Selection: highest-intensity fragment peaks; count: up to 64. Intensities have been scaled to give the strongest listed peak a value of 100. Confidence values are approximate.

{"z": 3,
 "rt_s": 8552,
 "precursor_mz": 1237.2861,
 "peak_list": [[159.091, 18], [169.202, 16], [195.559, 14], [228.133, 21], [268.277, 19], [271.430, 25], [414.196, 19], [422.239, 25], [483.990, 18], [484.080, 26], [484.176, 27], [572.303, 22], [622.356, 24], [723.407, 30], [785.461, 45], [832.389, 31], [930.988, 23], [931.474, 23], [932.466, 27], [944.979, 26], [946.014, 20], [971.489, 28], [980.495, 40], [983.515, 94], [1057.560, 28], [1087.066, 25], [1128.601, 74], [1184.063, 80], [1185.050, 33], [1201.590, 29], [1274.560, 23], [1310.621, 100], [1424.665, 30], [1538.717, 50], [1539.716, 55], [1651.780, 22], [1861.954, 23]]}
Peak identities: 159.091 [imm(W)]; 228.133 [internal-IN]; 422.239 [y3]; 622.356 [y5]; 723.407 [y6]; 785.461 [b7]; 944.979 [b18²⁺]; 971.489 [b19-H2O²⁺]; 980.495 [b19²⁺]; 983.515 [y8]; 1057.560 [b11]; 1128.601 [b12]; 1185.050 [y20-NH3²⁺]; 1310.621 [y11]; 1424.665 [y12]; 1538.717 [y13]; 1539.716 [y13+i]; 1651.780 [y14]
Match: APVFKEIGTGGAPVSQYWAVINNPDDPYTSLFQK
ID confidence: 90%
PTMs: none
Theoretical neutral mass: 3708.8464 Da
Precursor mass error: -2.7 ppm
Backbone bonds with an ion: 13 of 33
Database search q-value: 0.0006
Protein match: ABC transporter substrate-binding protein (WMQ36_00060, A0ABV1CZ05)
Residues: 326-359
Taxon: Enterocloster hominis

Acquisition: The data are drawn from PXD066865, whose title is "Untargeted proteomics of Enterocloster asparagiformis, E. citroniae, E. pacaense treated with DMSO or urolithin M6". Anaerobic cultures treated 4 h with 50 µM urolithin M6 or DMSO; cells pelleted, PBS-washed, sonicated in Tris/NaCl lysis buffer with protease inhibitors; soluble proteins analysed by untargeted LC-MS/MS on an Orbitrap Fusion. Conditions of this sample: material: cell lysate; treatment: vehicle (DMSO); time: 4 h. Digested with trypsin. Spectra were acquired on Orbitrap Fusion.